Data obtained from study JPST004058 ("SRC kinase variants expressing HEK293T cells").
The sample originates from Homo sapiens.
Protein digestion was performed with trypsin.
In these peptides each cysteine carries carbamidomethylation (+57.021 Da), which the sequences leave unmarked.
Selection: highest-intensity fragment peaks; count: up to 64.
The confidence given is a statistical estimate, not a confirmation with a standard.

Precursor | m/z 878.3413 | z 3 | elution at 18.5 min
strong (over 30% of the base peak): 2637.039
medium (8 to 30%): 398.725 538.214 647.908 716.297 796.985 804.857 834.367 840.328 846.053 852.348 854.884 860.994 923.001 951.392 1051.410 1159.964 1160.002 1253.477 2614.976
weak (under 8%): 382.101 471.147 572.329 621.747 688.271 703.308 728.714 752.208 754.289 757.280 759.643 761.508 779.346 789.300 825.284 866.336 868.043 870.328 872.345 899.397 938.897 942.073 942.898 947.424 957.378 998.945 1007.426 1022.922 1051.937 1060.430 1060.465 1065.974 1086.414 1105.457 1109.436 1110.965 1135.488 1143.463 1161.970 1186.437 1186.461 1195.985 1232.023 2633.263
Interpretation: DEATDGGGDNKEGEDSSVIHY[Phospho]DDK, 90%
PTMs: phosphorylation on Y21
Share of listed intensity explained: 18%
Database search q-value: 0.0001
Protein match: Chromodomain-helicase-DNA-binding protein 4 (CHD4, Q14839)
Species: Homo sapiens
Neutral mass: 2632.002 Da
Order not shown by the fragments: D1-D5, G7-K11, E12-E14, S17-V18, Y21-D22, D23-K24
Matched peaks:
b14++	688.271
b16++	789.300
y6-H2O	852.348
y6	870.328
precursor-H2O+++	872.345
b19++	938.897
y7-H2O	951.392
y16-NH3++	957.378
b20++	1007.426
y18++	1022.922
y19++	1051.410
b11	1060.430
y9	1143.463
b22++	1186.437
y22-NH3++	1186.461